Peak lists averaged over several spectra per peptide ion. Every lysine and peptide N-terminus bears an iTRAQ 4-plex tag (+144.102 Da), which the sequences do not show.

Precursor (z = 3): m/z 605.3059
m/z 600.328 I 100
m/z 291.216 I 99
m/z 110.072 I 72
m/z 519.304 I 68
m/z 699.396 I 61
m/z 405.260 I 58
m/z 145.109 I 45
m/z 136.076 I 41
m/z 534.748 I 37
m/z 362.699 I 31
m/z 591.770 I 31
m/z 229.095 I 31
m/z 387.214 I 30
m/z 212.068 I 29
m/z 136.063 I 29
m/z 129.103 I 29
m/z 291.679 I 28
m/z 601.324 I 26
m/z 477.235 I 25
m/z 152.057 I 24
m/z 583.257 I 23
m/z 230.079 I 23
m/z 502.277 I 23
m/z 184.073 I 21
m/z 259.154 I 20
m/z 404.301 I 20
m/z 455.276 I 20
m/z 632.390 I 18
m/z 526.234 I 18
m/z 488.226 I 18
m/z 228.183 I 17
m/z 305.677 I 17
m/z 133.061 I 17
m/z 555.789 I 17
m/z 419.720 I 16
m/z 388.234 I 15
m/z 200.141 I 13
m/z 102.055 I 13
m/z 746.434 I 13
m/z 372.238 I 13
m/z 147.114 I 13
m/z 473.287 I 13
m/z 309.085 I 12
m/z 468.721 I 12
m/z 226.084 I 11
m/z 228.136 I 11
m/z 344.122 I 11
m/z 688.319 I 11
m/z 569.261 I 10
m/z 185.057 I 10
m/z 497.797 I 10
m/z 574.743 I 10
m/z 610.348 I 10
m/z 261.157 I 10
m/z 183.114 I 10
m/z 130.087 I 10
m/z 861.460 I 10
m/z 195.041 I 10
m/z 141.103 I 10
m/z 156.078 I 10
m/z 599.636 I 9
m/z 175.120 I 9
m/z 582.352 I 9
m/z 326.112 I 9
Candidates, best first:
  INTHNNDDNINNK: almost certain, 99%
Chemical formula: C68[13C]6H120N24[15N]2O27
Monoisotopic mass: 1812.8958 Da
Intensity explained: 53%
Bonds covered: 11 of 12
Order not shown by the fragments: I1-N2
Annotation: immonium H 110.072, cleaved tag 145.109, int NI-CO 200.141, int NI 228.136, int NN 229.095, int ND 230.079, y1 291.216, b4++ 305.677, int NND 344.122, b5++ 362.699, b2 372.238, y2-NH3 388.234, y2 405.260, b6++ 419.720, b3-H2O 455.276, b7-NH3++ 468.721, b3 473.287, b7++ 477.235, y3-NH3 502.277, y3 519.304, b8-NH3++ 526.234, b8++ 534.748, a4 582.352, b9-NH3++ 583.257, b9++ 591.770, precursor-NH3+++ 599.636, b4 610.348, y4 632.390, y5 746.434, y6 861.460

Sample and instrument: The sample under study is from Plasmodium falciparum. Fragmentation was done with HCD.